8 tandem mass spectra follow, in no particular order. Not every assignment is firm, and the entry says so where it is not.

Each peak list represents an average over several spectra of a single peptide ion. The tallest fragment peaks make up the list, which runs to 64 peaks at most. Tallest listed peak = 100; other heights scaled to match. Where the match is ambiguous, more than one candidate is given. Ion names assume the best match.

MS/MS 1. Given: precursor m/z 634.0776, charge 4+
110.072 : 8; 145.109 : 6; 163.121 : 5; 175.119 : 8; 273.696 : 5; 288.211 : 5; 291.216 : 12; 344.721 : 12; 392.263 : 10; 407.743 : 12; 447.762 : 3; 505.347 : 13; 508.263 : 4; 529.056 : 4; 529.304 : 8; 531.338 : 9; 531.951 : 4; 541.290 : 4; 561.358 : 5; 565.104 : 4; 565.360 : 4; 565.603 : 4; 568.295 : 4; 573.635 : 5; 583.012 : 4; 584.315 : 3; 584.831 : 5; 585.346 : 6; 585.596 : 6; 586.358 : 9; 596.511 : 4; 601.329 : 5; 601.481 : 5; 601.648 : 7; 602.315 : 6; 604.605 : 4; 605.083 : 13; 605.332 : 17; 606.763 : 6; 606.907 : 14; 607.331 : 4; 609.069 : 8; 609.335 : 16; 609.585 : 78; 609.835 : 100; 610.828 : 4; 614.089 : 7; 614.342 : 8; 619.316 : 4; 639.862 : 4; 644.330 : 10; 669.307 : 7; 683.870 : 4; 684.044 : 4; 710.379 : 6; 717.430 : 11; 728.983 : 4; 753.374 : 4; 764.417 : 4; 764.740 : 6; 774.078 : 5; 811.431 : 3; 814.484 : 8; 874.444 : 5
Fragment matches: 291.216 is y1 +K(itraq4), 392.263 is y2 +T, 505.347 is y3 +I, 717.430 is y5 +PD, 814.484 is y6 +P, 407.743 is y6++, 344.721 is b3++ +(itraq4)-K(itraq4)RD, 874.444 is y14-H3PO4++, 447.762 is b5-H3PO4++, 619.316 is b8-H3PO4++, 811.431 is b11-H3PO4++, 609.585 is p-H3PO4++++, 110.072 is immonium H, 145.109 is whole tag, 609.835 is p-H3PO4++++ 13C
What it could be:
1. (itraq4)-K(itraq4)RDHS(ph)NNDREVPPDITK(itraq4) (confidence 0.99)

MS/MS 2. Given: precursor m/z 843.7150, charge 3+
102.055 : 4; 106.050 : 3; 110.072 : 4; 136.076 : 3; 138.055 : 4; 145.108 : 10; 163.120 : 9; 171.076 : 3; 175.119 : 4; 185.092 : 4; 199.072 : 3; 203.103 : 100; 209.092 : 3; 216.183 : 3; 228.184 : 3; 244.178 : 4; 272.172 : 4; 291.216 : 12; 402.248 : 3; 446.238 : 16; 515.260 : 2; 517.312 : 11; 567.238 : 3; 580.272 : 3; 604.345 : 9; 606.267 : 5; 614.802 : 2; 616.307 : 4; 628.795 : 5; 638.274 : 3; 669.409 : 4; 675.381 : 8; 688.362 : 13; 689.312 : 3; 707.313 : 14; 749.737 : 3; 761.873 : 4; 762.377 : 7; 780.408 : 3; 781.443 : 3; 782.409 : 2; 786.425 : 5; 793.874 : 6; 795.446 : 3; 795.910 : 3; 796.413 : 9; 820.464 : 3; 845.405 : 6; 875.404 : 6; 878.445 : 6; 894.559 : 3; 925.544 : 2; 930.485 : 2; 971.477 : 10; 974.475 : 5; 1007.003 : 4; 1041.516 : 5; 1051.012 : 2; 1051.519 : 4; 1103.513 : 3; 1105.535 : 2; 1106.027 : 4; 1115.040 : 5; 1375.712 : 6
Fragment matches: 106.050 is y1 +S, 203.103 is y2 +P, 244.178 is b1 +(itraq4)-V, 446.238 is b3 +SD, 606.267 is b4 +C(cam), 707.313 is b5 +T, 875.404 is b7 +PA, 974.475 is b8 +V, 1103.513 is b9 +E, 1375.712 is b10 +K(itraq4), 688.362 is b10++, 786.425 is b12++ +PV, 185.092 is y2-H2O, 689.312 is b5-H2O, 878.445 is b14-H3PO4++, 971.477 is b16-H3PO4++, 1007.003 is b17-H3PO4++, 1115.040 is b19-H3PO4++, 216.183 is a1, 402.248 is int EK(itraq4), 669.409 is int PAVEK(itraq4), 102.055 is immonium E, 145.108 is whole tag
What it could be:
1. (itraq4)-VSDC(cam)TPAVEK(itraq4)PVS(ph)DADASEPS (confidence 0.98)

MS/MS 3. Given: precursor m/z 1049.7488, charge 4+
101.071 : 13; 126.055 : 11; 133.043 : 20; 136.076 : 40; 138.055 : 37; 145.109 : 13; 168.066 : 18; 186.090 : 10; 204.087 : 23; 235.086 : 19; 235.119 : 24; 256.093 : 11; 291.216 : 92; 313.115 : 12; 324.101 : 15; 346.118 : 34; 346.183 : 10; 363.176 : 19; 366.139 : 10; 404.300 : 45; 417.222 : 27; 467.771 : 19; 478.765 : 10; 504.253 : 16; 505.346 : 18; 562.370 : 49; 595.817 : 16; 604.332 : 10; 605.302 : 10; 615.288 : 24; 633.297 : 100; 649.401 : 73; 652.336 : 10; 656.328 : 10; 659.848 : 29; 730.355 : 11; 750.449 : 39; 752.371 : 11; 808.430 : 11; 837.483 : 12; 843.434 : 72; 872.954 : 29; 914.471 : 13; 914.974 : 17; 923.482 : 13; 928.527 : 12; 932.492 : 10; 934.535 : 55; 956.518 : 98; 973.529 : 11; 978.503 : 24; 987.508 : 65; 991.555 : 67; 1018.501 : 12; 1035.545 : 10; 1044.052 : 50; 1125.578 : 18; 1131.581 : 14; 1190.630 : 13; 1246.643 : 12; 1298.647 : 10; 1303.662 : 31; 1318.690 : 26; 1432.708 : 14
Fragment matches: 291.216 is y1 +K(itraq4), 404.300 is y2 +L, 505.346 is y3 +T, 562.370 is y4 +G, 649.401 is y5 +S, 750.449 is y6 +T, 837.483 is y7 +S, 934.535 is y8 +P, 467.771 is y8++, 991.555 is y9 +G, 346.183 is b3 +(itraq4)-SGG, 417.222 is b4 +A, 504.253 is b5 +S, 633.297 is b6 +E, 730.355 is b7 +P, 843.434 is b8 +L, 956.518 is b9 +L, 1190.630 is b11 +PH, 595.817 is b11++, 1318.690 is b12 +Q, 659.848 is b12++, 808.430 is b15++ +PSL, 872.954 is b16++ +E, 923.482 is b17++ +T, 987.508 is b18++ +Q, 1044.052 is b19++ +L, 1125.578 is b20++ +Y, 1246.643 is y12-H3PO4, 1303.662 is y13-H3PO4, 652.336 is y13-H3PO4++, 1432.708 is y14-H3PO4, 752.371 is y15-H3PO4++, 615.288 is b6-H2O, 914.471 is b17-H2O++, 978.503 is b18-H2O++, 605.302 is a6, 928.527 is a9, 186.090 is int GQ, 235.119 is int PH, 324.101 is int YC(cam), 346.118 is int C(cam)GQ, 363.176 is int PHQ, 656.328 is int PSLETQ, 101.071 is immonium Q, 133.043 is immonium C(cam), 136.076 is immonium Y, 145.109 is whole tag, 914.974 is b17-H2O++ 13C
What it could be:
1. (itraq4)-SGGASEPLLPHQPSLETQLYC(cam)GQAEGGS(ph)EGPSTSGTLK(itraq4) (confidence 0.99)

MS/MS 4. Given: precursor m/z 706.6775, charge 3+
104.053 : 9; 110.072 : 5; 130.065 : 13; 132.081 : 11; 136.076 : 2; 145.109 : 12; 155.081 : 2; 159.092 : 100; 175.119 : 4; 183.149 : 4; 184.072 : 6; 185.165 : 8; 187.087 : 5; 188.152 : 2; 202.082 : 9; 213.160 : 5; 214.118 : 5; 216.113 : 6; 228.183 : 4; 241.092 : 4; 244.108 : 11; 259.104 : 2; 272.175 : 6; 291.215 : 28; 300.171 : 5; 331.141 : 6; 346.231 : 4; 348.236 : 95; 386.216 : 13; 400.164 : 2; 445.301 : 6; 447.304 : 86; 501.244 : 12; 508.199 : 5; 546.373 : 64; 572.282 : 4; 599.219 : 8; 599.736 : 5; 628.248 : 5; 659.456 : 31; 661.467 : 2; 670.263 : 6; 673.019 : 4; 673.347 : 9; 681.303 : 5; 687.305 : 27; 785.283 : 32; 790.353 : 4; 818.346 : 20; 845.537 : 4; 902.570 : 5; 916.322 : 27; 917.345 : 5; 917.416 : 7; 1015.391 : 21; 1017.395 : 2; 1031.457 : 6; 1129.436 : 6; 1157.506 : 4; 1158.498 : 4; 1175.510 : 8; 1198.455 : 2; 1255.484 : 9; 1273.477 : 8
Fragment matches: 291.215 is y1 +K(itraq4), 348.236 is y2 +G, 447.304 is y3 +V, 546.373 is y4 +V, 659.456 is y5 +L, 845.537 is y6 +W, 599.219 is b4, 785.283 is b6 +AD, 916.322 is b7 +M, 1015.391 is b8 +V, 1129.436 is b9 +N, 1273.477 is b11 +SG, 386.216 is b3-H3PO4, 501.244 is b4-H3PO4, 572.282 is b5-H3PO4, 687.305 is b6-H3PO4, 818.346 is b7-H3PO4, 917.416 is b8-H3PO4, 1031.457 is b9-H3PO4, 1198.455 is b10-H2O, 1175.510 is b11-H3PO4, 1255.484 is b11-H2O, 184.072 is int NS-H2O, 185.165 is int LV-CO, 202.082 is int NS, 213.160 is int LV, 214.118 is int VN, 216.113 is int GW-CO, 241.092 is int NSG-H2O, 244.108 is int GW, 259.104 is int NSG, 272.175 is int WL-CO, 300.171 is int WL, 331.141 is int SGW, 104.053 is immonium M, 159.092 is immonium W, 145.109 is whole tag
What it could be:
1. (itraq4)-SAT(ph)DADMVNSGWLVVGK(itraq4) (confidence 0.55)
2. (itraq4)-S(ph)ATDADMVNSGWLVVGK(itraq4) (confidence 0.45)
The doubt is over which residue is modified.

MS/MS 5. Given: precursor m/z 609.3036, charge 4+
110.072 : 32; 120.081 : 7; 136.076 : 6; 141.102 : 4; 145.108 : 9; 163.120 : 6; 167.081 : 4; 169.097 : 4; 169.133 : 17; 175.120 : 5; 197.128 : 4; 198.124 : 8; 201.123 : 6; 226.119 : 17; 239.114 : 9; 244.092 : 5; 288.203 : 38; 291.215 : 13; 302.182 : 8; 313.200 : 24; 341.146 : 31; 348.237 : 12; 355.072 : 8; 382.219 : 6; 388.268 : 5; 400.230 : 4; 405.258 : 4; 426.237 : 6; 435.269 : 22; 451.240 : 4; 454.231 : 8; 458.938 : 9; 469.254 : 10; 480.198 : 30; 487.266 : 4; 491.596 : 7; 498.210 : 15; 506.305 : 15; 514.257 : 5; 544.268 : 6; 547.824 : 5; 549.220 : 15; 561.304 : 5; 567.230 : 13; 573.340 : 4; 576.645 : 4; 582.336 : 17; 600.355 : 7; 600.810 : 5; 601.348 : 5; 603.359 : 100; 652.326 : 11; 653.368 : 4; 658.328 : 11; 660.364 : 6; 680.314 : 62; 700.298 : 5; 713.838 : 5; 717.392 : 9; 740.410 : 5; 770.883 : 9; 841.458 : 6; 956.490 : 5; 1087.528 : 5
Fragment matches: 291.215 is y1 +K(itraq4), 348.237 is y2 +G, 435.269 is y3 +S, 506.305 is y4 +A, 603.359 is y5 +P, 302.182 is y5++, 740.410 is y6 +H, 841.458 is y7 +T, 956.490 is y8 +D, 1087.528 is y9 +M, 544.268 is y9++, 600.810 is y10++ +I, 658.328 is y11++ +D, 770.883 is y13++ +PQ, 514.257 is y13+++, 498.210 is b3 +(itraq4)-S(ph)VS, 713.838 is y12-NH3++, 313.200 is b2-H3PO4, 400.230 is b3-H3PO4, 480.198 is b3-H2O, 487.266 is b4-H3PO4, 567.230 is b4-H2O, 600.355 is b5-H3PO4, 680.314 is b5-H2O, 141.102 is int PA-CO, 169.097 is int PA, 169.133 is int PV-CO, 197.128 is int PV, 198.124 is int PQ-CO, 201.123 is int SI, 226.119 is int PQ, 239.114 is int TH, 244.092 is int QD, 341.146 is int PQD, 454.231 is int PQDI, 700.298 is int PQDIMD, 110.072 is immonium H, 145.108 is whole tag, 601.348 is b5-H3PO4 13C
What it could be:
1. (itraq4)-S(ph)VSSIPVPQDIMDTHPASGK(itraq4) (confidence 0.85)
2. (itraq4)-SVS(ph)SIPVPQDIMDTHPASGK(itraq4) (confidence 0.10)
The doubt is over which residue is modified.

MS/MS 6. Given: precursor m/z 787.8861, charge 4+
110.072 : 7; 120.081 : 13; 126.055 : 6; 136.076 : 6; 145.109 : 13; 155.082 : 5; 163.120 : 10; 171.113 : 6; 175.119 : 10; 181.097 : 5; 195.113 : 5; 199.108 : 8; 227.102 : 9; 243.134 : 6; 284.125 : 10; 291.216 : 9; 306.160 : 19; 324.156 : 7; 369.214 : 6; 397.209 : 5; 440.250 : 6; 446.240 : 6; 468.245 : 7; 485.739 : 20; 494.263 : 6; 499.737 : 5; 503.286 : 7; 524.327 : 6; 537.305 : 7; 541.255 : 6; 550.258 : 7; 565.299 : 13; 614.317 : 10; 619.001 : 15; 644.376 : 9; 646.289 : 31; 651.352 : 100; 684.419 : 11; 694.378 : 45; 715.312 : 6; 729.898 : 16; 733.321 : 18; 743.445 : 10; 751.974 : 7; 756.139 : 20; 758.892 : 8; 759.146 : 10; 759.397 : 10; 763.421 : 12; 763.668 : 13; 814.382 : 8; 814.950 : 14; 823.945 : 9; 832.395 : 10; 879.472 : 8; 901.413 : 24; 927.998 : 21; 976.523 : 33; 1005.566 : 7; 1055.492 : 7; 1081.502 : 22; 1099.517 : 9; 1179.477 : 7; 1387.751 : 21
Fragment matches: 175.119 is y1 +R, 306.160 is y2 +M, 1005.566 is y8, 503.286 is y8++, 1387.751 is y12, 694.378 is y12++, 729.898 is y13++ +A, 814.950 is y15++ +GL, 879.472 is y16++ +E, 927.998 is y17++ +P, 619.001 is y17+++, 976.523 is y18++ +P, 651.352 is y18+++, 646.289 is b6, 733.321 is b7 +S, 832.395 is b8 +V, 715.312 is b7-H2O, 814.382 is b8-H2O, 901.413 is b9-H3PO4, 1099.517 is b11-H3PO4, 1179.477 is b11-H2O, 155.082 is int PG, 171.113 is int GL, 181.097 is int PT-H2O, 195.113 is int PP, 199.108 is int PT, 227.102 is int PE, 243.134 is int LE, 284.125 is int PEG, 324.156 is int PPE, 397.209 is int PEGL, 468.245 is int PEGLA, 494.263 is int PPEGL, 565.299 is int PPEGLA, 145.109 is whole tag
What it could be:
1. (itraq4)-SQGGGDSVS(ph)PTPPEGLAPGVEAGK(itraq4)GLEMR (confidence 0.85)

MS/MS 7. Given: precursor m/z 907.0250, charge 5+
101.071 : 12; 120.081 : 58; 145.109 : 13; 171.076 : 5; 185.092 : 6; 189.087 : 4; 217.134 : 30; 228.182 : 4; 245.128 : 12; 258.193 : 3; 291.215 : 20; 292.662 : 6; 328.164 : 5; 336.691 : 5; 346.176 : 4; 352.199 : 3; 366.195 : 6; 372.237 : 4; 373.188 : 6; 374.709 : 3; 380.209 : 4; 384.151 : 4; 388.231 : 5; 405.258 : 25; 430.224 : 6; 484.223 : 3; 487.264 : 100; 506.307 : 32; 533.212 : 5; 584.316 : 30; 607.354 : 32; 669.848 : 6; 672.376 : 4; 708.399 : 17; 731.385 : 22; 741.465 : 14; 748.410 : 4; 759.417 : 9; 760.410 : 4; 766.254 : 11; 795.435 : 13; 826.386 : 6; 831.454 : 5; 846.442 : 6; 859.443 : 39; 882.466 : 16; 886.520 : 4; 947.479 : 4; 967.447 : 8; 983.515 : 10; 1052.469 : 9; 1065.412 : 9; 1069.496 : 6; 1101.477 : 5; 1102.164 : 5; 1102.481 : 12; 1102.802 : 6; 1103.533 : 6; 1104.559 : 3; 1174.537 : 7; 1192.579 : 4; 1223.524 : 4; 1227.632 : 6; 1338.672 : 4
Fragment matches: 291.215 is y1 +K(itraq4), 405.258 is y2 +N, 506.307 is y3 +T, 607.354 is y4 +T, 708.399 is y5 +T, 795.435 is y6 +S, 882.466 is y7 +S, 983.515 is y8 +T, 1227.632 is y10 +PF, 258.193 is b1 +(itraq4)-L, 372.237 is b2 +N, 487.264 is b3 +D, 584.316 is b4 +P, 731.385 is b5 +F, 859.443 is b6 +Q, 1102.164 is b24+++, 388.231 is y2-NH3, 831.454 is a6, 171.076 is int TS-H2O, 189.087 is int TS, 217.134 is int PF-CO, 245.128 is int PF, 328.164 is int PFT-H2O, 346.176 is int PFT, 373.188 is int PFQ, 384.151 is int PGND, 766.254 is int PDMFC(cam)D, 886.520 is int PK(itraq4)EK(itraq4)D, 101.071 is immonium Q, 120.081 is immonium F, 145.109 is whole tag, 1102.481 is b24+++ 13C, 1102.802 is b24+++ 13C2
What it could be:
1. (itraq4)-LNDPFQPFPGNDS(ph)PK(itraq4)EK(itraq4)DPDMFC(cam)DPFTSSTTTNK(itraq4) (confidence 0.99)

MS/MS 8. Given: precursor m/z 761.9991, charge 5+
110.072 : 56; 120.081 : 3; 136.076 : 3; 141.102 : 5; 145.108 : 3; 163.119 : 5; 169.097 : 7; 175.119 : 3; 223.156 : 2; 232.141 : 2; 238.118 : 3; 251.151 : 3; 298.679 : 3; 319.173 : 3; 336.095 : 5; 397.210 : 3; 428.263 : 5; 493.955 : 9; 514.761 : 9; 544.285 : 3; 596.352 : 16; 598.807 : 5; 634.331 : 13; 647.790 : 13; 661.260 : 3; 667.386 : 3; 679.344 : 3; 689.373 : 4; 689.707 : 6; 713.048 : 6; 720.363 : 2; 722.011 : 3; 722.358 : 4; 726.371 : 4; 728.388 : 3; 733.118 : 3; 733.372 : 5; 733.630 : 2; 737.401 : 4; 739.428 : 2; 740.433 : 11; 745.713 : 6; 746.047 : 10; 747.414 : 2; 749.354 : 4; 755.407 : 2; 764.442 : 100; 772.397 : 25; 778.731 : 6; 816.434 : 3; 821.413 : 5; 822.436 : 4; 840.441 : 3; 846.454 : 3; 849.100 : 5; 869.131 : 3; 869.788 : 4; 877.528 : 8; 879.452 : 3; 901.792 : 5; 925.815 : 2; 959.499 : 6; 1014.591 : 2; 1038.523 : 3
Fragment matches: 175.119 is y1 +R, 428.263 is y4 +PVG, 596.352 is y6 +PA, 298.679 is y6++, 667.386 is y7 +A, 764.442 is y8 +P, 877.528 is y9 +L, 1014.591 is y10 +H, 232.141 is b1 +(itraq4)-S, 319.173 is b2 +S, 544.285 is b4 +PQ, 772.397 is b6 +LD, 679.344 is b15+++, 745.713 is b17+++ +QA, 778.731 is b18+++ +V, 821.413 is b19+++ +Q, 747.414 is y8-NH3, 728.388 is y15-NH3++, 740.433 is b11-H3PO4++, 141.102 is int PA-CO, 169.097 is int PA, 223.156 is int HL-CO, 251.151 is int HL, 110.072 is immonium H, 145.108 is whole tag, 746.047 is b17+++ 13C
What it could be:
1. (itraq4)-SSPQLDPLRK(itraq4)S(ph)PTMEQAVQTASAHLPAPAPVGR (confidence 0.85)
2. (itraq4)-SSPQLDPLRK(itraq4)SPTMEQAVQTAS(ph)AHLPAPAPVGR (confidence 0.05)
The doubt is over which residue is modified.

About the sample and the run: Material from Mus musculus was analysed. The experiment used HCD for fragmentation.